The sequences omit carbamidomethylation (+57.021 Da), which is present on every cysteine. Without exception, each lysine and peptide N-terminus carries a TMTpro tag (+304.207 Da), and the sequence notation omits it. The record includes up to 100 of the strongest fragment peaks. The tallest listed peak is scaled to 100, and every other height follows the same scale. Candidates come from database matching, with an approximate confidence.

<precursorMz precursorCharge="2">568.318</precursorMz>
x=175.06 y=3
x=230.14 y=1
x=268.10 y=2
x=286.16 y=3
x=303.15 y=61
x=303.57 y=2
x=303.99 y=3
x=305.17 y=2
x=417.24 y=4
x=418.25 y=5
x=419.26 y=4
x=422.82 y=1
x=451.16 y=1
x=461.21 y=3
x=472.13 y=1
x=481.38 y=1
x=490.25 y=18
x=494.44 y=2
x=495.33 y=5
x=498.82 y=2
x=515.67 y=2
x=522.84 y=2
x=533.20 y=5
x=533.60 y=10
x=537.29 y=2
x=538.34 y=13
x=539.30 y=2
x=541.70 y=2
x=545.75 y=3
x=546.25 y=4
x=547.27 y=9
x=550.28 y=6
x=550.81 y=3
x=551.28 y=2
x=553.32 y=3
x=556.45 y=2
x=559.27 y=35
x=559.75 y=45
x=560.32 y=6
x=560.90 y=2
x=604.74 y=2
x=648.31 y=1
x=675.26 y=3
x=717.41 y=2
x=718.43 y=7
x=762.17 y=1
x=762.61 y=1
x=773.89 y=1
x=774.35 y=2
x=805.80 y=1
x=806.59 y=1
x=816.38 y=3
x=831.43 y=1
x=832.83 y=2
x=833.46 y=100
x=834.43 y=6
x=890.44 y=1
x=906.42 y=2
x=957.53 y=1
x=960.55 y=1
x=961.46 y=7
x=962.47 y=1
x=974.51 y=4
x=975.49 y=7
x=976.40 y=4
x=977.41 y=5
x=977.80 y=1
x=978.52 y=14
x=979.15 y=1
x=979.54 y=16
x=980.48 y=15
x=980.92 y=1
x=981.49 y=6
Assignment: RWADAGR, more likely than not
Measured neutral mass: 1134.621 Da
Marked peaks:
m/z 175.06: y_1
m/z 286.16: y_3-17
m/z 303.15: y_3
m/z 418.25: y_4
m/z 461.21: b_1
m/z 559.75: prec-18^2
m/z 675.26: y_6
m/z 718.43: b_3
m/z 816.38: b_4-17
m/z 833.46: b_4
m/z 834.43: b_4+i
m/z 961.46: b_6
m/z 962.47: b_6+i

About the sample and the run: Organism: Streptomyces formicae. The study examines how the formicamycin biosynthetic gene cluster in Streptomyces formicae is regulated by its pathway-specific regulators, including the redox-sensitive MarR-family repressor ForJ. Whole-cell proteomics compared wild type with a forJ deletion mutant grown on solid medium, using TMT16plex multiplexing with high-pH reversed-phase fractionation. Experimental condition: material: whole-cell biomass; medium: SFM agar; time: 5 days growth. The protein sample was treated with trypsin for digestion. Instrument used: Orbitrap Eclipse. Fragmentation used: CID. Fragment masses are of low resolution, good to about 0.5 m/z.